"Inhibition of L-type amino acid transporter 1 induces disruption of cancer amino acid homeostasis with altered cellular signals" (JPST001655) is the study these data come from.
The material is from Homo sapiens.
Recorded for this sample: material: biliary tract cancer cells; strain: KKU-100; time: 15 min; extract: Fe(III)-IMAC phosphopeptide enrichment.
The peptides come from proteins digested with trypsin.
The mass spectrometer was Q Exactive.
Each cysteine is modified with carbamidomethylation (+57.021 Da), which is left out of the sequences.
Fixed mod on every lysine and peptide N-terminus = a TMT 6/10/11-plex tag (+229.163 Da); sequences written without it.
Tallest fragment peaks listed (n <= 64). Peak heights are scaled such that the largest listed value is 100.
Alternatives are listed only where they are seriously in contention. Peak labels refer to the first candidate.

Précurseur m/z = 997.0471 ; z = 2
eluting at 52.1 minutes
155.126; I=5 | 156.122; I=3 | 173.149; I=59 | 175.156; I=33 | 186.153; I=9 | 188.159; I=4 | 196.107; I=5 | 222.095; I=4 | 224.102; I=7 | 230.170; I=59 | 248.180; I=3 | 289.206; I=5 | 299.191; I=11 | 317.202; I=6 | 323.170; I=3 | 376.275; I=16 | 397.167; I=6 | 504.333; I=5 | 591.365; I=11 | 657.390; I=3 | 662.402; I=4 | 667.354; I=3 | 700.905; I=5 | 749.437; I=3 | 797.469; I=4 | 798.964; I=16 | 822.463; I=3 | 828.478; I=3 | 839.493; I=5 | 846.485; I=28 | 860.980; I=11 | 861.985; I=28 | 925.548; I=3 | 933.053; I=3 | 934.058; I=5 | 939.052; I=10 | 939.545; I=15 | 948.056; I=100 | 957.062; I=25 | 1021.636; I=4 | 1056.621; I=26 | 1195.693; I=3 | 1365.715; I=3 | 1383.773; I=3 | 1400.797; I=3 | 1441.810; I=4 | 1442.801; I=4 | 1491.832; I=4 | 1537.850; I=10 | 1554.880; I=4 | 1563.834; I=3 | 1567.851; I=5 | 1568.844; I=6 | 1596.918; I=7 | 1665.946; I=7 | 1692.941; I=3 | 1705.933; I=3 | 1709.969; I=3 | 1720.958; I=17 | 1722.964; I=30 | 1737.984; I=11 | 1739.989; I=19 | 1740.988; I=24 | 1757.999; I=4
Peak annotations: 230.170 tag ion | 376.275 y1 | 397.167 b1 | 504.333 y2 | 591.365 y3 | 657.390 y10^2 | 662.402 y4 | 700.905 y11^2 | 749.437 y5 | 798.964 y13^2 | 828.478 y6-H2O | 839.493 b6-H3PO4 | 846.485 y6 | 948.056 prec-H3PO4^2 | 1056.621 y8 | 1195.693 y9-NH3 | 1383.773 y11-NH3 | 1400.797 y11 | 1596.918 y13
Putative peptide: S[Phospho]PVSTRPLPSASQK, 99%
Mods: phosphorylation on S1 | Calculated mass: 1992.0811 Da | Mass error: -0.7 ppm | Share of listed intensity explained: 41% | Cleavages seen: 10 of 13 | From protein: Protein LSM14 homolog A (LSM14A, Q8ND56) | Residues whose order the peaks leave open: P2-V3, T5-R6, P7-L8